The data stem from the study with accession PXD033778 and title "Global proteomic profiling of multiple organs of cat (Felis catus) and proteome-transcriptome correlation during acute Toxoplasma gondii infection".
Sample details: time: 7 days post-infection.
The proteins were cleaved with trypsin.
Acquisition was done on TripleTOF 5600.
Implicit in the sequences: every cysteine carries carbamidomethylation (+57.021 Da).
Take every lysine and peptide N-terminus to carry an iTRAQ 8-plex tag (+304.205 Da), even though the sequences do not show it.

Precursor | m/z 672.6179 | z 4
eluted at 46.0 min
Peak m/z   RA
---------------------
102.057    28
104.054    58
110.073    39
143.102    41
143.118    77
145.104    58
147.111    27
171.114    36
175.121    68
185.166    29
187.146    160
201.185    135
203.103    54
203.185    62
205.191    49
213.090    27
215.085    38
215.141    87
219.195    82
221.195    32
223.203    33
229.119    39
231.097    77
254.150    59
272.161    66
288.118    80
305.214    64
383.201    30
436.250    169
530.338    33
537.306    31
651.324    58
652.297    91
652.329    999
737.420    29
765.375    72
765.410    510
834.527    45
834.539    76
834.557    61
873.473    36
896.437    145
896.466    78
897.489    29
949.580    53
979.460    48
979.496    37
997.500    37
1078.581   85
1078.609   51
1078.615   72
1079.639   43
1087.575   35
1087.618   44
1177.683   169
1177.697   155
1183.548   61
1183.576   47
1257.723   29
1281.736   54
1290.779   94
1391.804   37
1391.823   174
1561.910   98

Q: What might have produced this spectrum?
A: MTDIMTEGITIVEDINKR
Confidence: 0.99

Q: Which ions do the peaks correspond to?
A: 104.05 -> Imm-M | 143.12 -> int. GI-CO | 171.11 -> int. GI | 175.12 -> y1 | 187.15 -> int. IT-CO | 203.10 -> int. TE-CO | 215.14 -> int. IT | 229.12 -> int. DI | 231.10 -> int. TE | 254.15 -> int. GIT-H2O | 272.16 -> int. GIT | 288.12 -> int. TEG | 305.21 -> intact tag | 436.25 -> b1 | 537.31 -> b2 | 652.33 -> b3 | 737.42 -> a4 | 765.41 -> b4 | 834.54 -> y4 | 896.47 -> b5 | 949.58 -> y5 | 979.50 -> b6-H2O | 997.50 -> b6 | 1078.62 -> y6 | 1177.68 -> y7 | 1183.58 -> b8 | 1290.78 -> y8 | 1391.82 -> y9 | 1561.91 -> y11

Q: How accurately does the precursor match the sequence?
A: Using the theoretical m/z of 672.6197, one obtains an error of -2.6 ppm.

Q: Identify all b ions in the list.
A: b1, b2, b3, b4, b5, b6 and b8.

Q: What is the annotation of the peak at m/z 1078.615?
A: Ion y6 is the peak at m/z 1078.615: the last 6 residues (EDINKR), charge 1+.